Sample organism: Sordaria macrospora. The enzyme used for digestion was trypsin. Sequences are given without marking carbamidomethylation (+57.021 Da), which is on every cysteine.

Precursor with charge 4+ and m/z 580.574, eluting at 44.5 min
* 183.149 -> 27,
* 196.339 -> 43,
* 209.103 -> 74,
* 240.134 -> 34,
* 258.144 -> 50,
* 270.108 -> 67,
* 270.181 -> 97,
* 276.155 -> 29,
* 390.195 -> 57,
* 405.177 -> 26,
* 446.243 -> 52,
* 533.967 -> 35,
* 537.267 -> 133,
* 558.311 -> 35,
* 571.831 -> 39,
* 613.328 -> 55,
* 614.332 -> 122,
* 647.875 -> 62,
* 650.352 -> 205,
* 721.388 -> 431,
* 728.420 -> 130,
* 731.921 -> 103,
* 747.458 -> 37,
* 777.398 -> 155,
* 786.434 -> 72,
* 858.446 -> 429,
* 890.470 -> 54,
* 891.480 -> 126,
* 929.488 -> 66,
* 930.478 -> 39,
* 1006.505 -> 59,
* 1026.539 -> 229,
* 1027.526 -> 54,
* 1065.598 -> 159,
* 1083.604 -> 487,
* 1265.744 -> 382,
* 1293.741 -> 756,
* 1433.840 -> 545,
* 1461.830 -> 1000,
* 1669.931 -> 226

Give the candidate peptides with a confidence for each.
RFAAPSRPLSPLPAHALFNEK [near certain, 99%]

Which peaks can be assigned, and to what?
| m/z | ion |
|---|---|
| 276.155 | y2 |
| 390.195 | y3 |
| 537.267 | y4 |
| 650.352 | y5 |
| 721.388 | y6 |
| 858.446 | y7 |
| 929.488 | y8 |
| 1026.539 | y9 |
| 786.434 | b7 |
| 1083.604 | b10 |
| 1293.741 | b12 |
| 1461.830 | b14 |
| 1669.931 | b16 |
| 258.144 | y2-H2O |
| 1065.598 | b10-H2O |
| 1265.744 | a12 |
| 1433.840 | a14 |
| 209.103 | internal AH |
| 240.134 | internal AAP |
Further peaks fit a co-eluting peptide: GPDYPEEILK (2+), giving b3 270.108, y6 728.420, y7 891.480, y8 1006.505